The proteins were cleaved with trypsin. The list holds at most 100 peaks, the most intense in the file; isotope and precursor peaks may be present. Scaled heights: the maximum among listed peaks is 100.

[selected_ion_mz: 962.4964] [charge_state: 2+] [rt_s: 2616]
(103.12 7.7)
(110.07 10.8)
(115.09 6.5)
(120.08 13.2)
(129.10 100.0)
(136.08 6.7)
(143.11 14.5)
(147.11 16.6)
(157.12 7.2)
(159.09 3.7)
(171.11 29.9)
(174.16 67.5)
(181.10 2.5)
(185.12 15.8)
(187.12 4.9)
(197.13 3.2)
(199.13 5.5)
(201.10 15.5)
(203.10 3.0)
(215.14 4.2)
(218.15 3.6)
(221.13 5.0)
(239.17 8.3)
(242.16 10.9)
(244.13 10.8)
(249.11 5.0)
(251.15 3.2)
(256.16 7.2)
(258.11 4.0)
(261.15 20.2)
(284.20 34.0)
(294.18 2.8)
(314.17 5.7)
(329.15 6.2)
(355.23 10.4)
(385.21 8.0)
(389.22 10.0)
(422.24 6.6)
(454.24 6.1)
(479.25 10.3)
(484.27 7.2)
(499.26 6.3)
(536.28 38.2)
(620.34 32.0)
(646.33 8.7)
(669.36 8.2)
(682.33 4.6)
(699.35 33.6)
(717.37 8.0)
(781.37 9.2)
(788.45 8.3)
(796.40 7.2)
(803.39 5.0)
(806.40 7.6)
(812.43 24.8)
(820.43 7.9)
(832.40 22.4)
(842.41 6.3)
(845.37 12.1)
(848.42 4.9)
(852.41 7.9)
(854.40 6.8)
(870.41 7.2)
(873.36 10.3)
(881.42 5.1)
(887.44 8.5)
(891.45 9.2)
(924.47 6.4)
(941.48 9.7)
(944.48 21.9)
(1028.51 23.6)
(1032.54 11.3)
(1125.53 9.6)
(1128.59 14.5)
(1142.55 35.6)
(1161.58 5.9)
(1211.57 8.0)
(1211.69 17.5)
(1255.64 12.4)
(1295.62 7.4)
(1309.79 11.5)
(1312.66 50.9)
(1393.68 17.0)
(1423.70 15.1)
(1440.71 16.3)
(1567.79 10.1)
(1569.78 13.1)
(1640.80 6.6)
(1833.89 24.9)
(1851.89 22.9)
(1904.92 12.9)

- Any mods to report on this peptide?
  No, there is none to report.

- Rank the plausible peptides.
  VALAEQGLNSELYFQNK
How sure: 99%

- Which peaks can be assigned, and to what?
  m/z 147.11: y1
m/z 261.15: y2
m/z 389.22: y3
m/z 536.28: y4
m/z 699.35: y5
m/z 812.43: y6
m/z 941.48: y7
m/z 1028.51: y8
m/z 1142.55: y9
m/z 1255.64: y10
m/z 1312.66: y11
m/z 1440.71: y12
m/z 1569.78: y13
m/z 1640.80: y14
m/z 171.11: b2
m/z 284.20: b3
m/z 355.23: b4
m/z 484.27: b5
m/z 669.36: b7
m/z 129.10: y1-H2O
m/z 244.13: y2-NH3
m/z 682.33: y5-NH3
m/z 1125.53: y9-NH3
m/z 1295.62: y11-NH3
m/z 1423.70: y12-NH3
m/z 256.16: internal ALA
m/z 314.17: internal LAE
m/z 329.15: internal AEQ
m/z 385.21: internal ALAE
m/z 120.08: immonium F
m/z 136.08: immonium Y

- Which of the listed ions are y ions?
  y1, y2, y3, y4, y5, y6, y7, y8, y9, y10, y11, y12, y13 and y14.

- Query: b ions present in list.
  b2, b3, b4, b5 and b7.